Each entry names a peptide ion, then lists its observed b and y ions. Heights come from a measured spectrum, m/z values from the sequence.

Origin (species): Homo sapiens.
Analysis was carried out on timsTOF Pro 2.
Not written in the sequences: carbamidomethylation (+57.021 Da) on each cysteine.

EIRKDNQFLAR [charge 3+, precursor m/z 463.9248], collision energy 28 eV
246.156=45 y2; 359.240=43 y3; 399.235=30 b3; 432.222=27 y7(2+); 506.309=100 y4;
574.320=8 y9(2+); 630.862=34 y10(2+); 634.367=23 y5; 642.357=39 b5; 748.410=49 y6;
756.400=32 b6; 884.458=17 b7

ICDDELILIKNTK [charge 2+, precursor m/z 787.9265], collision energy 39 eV
274.122=32 b2; 362.203=43 y3; 389.149=100 b3; 490.298=69 y4; 504.176=83 b4;
603.382=88 y5; 633.218=34 b5; 716.466=47 y6; 746.303=32 b6; 829.551=48 y7;
859.387=30 b7; 942.635=27 y8; 972.471=19 b8; 1085.555=27 b9; 1301.731=40 y11;
1461.762=31 y12

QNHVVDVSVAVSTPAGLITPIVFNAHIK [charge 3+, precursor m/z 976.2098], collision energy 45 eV
260.197=64 y2; 380.168=47 b3; 397.256=51 y3; 468.293=10 y4; 489.754=13 b9(2+);
519.808=12 y9(2+); 525.272=57 b10(2+); 570.332=100 y10(2+); 574.807=52 b11(2+); 578.305=66 b5;
582.336=27 y5; 668.846=80 b13(2+); 693.331=36 b6; 729.404=10 y6; 781.402=34 b16(2+);
792.400=24 b7; 846.496=12 y16(2+); 879.432=23 b8; 945.010=21 b19(2+); 978.500=83 b9;
1038.609=29 y9; 1049.537=21 b10; 1139.657=20 y10; 1148.606=30 b11; 1235.638=13 b12;
1252.741=64 y11; 1274.231=39 y25(2+); 1336.686=28 b13; 1365.825=37 y12; 1422.847=12 y13;
1493.884=10 y14; 1590.937=11 y15

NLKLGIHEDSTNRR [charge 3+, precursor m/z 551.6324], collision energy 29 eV
228.134=27 b2; 317.175=49 y5(2+); 331.220=12 y2; 374.688=16 y6(2+); 388.742=14 b7(2+);
439.210=34 y7(2+); 453.264=46 b8(2+); 469.313=25 b4; 507.739=31 y8(2+); 554.293=33 b10(2+);
564.281=13 y9(2+); 592.792=52 y10(2+); 633.343=47 y5; 639.419=17 b6; 649.334=100 y11(2+);
713.381=37 y12(2+)

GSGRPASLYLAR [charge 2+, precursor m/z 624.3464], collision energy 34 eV
358.183=47 b4; 359.240=23 y3; 722.420=51 y6; 793.457=100 y7; 890.509=60 y8;
1002.537=21 b10; 1073.574=47 b11

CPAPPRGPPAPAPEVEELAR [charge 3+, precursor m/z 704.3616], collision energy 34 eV
258.091=5 b2; 329.128=70 b3; 359.240=30 y3; 417.208=28 b8(2+); 426.181=21 b4;
465.734=11 b9(2+); 471.748=100 y8(2+); 488.283=21 y4; 501.253=29 b10(2+); 507.267=5 y9(2+);
549.779=21 b11(2+); 555.793=25 y10(2+); 585.298=36 b12(2+); 617.325=21 y5; 633.824=20 b13(2+);
688.364=25 y13(2+); 698.346=11 b14(2+); 716.394=29 y6; 736.356=5 b7; 794.926=5 y15(2+);
843.452=25 y16(2+); 845.436=6 y7; 891.979=46 y17(2+); 927.497=22 y18(2+); 942.489=56 y8;
976.023=5 y19(2+); 1001.499=40 b10; 1013.526=16 y9; 1110.579=22 y10; 1169.588=38 b12;
1181.616=22 y11; 1278.669=11 y12

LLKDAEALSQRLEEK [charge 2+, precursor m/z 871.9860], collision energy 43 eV
276.155=15 y2; 355.270=37 b3; 405.198=15 y3; 470.297=73 b4; 518.282=63 y4;
541.334=33 b5; 670.377=19 b6; 674.383=61 y5; 741.414=31 b7; 802.442=58 y6;
854.498=78 b8; 889.474=100 y7; 941.530=37 b9; 1002.558=78 y8; 1069.589=36 b10;
1073.595=82 y9; 1202.638=48 y10; 1225.690=34 b11; 1273.675=60 y11; 1388.702=42 y12

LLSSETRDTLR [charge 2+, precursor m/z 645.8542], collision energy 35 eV
288.203=100 y2; 314.207=85 b3; 389.251=68 y3; 504.278=72 y4; 761.426=26 y6;
902.458=43 b8; 1003.505=51 b9; 1116.589=72 b10

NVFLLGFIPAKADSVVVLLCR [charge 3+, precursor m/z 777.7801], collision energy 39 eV
361.187=32 b3; 474.271=58 b4; 561.318=52 y4; 660.386=25 y5; 714.406=88 y13(2+);
872.993=100 y16(2+); 945.555=27 y8; 1427.804=88 y13

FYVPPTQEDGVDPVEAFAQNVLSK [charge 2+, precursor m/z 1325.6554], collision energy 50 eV
347.229=100 y3; 446.297=57 y4; 688.399=60 y6; 906.504=29 y8; 977.541=31 y9;
1077.489=71 b9; 1205.652=77 y11; 1302.705=100 y12

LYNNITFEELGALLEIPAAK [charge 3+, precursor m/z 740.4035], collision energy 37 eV
277.155=42 b2; 386.240=100 y4; 618.325=86 b5; 628.366=23 y6; 982.593=89 y10;
1224.720=19 y12

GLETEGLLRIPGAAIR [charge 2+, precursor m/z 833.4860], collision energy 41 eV
300.155=45 b3; 359.240=47 y3; 487.299=21 y5; 530.246=25 b5; 584.352=98 y6;
587.267=23 b6; 697.436=49 y7; 1491.853=100 b15

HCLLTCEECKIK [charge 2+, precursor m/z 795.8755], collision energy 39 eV
260.197=69 y2; 298.097=41 b2; 388.292=16 y3; 411.181=100 b3; 524.265=75 b4;
548.323=95 y4; 625.313=22 b5; 677.365=38 y5; 785.343=33 b6; 806.408=50 y6;
914.386=72 b7; 966.438=58 y7; 1043.428=36 b8; 1067.486=59 y8; 1180.570=16 y9;
1203.459=53 b9; 1293.654=97 y10; 1331.554=19 b10; 1453.685=31 y11